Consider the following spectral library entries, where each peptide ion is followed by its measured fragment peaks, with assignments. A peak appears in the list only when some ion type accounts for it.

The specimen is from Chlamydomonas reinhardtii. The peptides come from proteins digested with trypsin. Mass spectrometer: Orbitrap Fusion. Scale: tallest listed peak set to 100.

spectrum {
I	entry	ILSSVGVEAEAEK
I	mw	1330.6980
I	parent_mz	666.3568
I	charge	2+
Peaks
129.103,9 (y1-H2O)
199.180,100 (a2)
227.175,50 (b2)
383.229,9 (b4-H2O)
476.233,10 (y4)
547.271,14 (y5)
676.317,13 (y6)
775.376,26 (y7)
832.402,88 (y8)
931.466,24 (y9)
1018.504,15 (y10)
1105.533,89 (y11)
}
Match confidence: almost certain, 99%